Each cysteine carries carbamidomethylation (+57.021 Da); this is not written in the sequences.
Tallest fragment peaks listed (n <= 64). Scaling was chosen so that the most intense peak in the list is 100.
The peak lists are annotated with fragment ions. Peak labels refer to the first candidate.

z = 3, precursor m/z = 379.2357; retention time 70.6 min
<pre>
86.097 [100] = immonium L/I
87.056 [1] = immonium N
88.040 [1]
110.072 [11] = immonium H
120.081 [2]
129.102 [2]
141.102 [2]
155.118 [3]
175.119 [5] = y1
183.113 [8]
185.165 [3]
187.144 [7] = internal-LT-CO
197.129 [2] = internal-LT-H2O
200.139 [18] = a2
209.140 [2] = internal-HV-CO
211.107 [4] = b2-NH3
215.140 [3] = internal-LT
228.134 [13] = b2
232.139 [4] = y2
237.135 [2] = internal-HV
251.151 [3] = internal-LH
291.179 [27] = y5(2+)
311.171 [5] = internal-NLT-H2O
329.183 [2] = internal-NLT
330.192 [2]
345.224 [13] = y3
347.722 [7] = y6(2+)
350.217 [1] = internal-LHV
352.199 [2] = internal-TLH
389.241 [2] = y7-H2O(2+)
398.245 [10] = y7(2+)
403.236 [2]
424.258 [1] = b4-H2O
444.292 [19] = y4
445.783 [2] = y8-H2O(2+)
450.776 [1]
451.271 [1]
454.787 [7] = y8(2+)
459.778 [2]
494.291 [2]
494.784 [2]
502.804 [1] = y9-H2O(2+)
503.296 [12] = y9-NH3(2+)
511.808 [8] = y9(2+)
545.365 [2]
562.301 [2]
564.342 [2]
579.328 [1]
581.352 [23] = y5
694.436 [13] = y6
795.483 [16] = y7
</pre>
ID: INLTLHVLGR
Estimated confidence: 0.99
Other contenders: -
Chemical formula: C51H90N16O13
Precursor mass error: -1.8 ppm
Matched intensity: 89%
Bonds covered: 9 of 9
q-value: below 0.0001
Observed mass: 1134.685 Da
Residues whose order the peaks leave open: none

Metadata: The sample was prepared from Methylocystis hydrogenophila. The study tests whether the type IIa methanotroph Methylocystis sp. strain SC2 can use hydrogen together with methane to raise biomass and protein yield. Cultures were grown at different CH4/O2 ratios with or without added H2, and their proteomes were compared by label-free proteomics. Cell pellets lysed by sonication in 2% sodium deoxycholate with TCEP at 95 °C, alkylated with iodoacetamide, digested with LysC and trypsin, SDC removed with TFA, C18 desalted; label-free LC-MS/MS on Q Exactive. Sample details: strain: SC2; material: cells. Digestion protease: trypsin. Mass spectrometer: Q Exactive.